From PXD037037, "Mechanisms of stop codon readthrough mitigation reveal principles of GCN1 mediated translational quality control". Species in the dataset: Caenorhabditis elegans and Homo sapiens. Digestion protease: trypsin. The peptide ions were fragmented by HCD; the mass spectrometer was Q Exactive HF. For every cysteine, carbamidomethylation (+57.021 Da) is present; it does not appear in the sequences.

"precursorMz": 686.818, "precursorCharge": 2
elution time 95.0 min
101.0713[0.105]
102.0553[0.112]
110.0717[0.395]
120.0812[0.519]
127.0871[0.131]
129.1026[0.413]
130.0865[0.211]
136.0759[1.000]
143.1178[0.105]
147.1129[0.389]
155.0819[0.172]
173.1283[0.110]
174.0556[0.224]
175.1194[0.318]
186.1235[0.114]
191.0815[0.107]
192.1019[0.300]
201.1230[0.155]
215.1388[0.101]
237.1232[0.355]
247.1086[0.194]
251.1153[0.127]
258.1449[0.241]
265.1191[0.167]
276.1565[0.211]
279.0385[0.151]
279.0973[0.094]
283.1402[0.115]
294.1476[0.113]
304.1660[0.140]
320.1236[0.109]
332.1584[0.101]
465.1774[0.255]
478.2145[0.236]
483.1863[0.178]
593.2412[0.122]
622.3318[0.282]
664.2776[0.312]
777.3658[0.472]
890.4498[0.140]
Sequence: YTW(diox)ILADSDEK
Confidence in the match: 90%
Calculated monoisotopic mass: 1371.6194 Da | Backbone bonds with an ion: 8 of 10 | Organism: Caenorhabditis elegans | Measured neutral mass: 1371.621 Da
Identified fragments: 136.08 imm(Y); 777.37 y7; 129.10 y1-H2O; 147.11 y1; 237.12 a2; 664.28 y6; 465.18 b3-H2O; 258.14 y2-H2O; 478.21 y4; 276.16 y2; 130.09 y1-NH3; 247.11 b2-H2O; 483.19 b3; 265.12 b2; 890.45 y8; 304.17 internal-W(diox)I-CO; 593.24 y5; 102.06 imm(E); 320.12 internal-TW(diox); 332.16 internal-W(diox)I